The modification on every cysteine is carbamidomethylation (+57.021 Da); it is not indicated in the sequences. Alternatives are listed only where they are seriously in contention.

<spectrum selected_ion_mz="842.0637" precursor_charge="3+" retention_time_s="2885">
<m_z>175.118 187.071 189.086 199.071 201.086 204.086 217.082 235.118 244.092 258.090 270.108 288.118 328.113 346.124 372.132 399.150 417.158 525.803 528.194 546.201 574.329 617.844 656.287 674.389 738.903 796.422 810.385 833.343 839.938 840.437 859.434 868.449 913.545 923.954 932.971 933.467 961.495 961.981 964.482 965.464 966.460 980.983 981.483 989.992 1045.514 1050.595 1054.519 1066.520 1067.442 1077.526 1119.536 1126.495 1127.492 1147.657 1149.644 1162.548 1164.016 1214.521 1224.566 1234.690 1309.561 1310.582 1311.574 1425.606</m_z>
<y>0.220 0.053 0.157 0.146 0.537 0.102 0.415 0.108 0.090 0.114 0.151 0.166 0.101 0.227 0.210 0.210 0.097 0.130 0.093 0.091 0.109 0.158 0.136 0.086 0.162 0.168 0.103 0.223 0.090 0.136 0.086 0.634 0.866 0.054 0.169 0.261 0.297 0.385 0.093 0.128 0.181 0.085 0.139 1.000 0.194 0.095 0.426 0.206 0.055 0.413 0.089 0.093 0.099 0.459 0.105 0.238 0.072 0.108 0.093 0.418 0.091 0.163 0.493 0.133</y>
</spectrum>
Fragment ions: [(175.118, "y1"), (913.545, "y8"), (1050.595, "y9"), (525.803, "y9^2"), (1147.657, "y10"), (574.329, "y10^2"), (1234.690, "y11"), (617.844, "y11^2"), (674.389, "y12^2"), (738.903, "y13^2"), (796.422, "y14^2"), (839.938, "y15^2"), (868.449, "y16^2"), (932.971, "y17^2"), (989.992, "y19^2"), (1054.519, "y20^2"), (1162.548, "y22^2"), (201.086, "b2"), (288.118, "b3"), (417.158, "b4"), (546.201, "b5"), (859.434, "y16-H2O^2"), (923.954, "y17-H2O^2"), (980.983, "y19-H2O^2"), (981.483, "y19-NH3^2"), (1045.514, "y20-H2O^2"), (270.108, "b3-H2O"), (399.150, "b4-H2O"), (528.194, "b5-H2O"), (187.071, "internal EG"), (189.086, "internal ES-CO"), (199.071, "internal ES-H2O"), (217.082, "internal ES"), (235.118, "internal PH"), (244.092, "internal EGG"), (328.113, "internal ESE-H2O"), (346.124, "internal ESE"), (840.437, "y15^2 13C"), (933.467, "y17^2 13C")]
Peptide: AESEEGGEGSDEISPHPTNTVLLR, probability 99%
Elemental formula: C104H166N30O43 | Calculated monoisotopic mass: 2523.1725 Da | Explained intensity: 68% | Cleavages seen: 15 of 23 | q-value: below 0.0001 | Organism: Nasonia vitripennis | Neutral mass: 2523.169 Da

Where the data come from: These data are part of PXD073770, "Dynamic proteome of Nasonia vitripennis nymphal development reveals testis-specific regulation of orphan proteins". Taxon: Nasonia vitripennis. The sample was digested using trypsin. For these measurements the instrument was Q Exactive HF.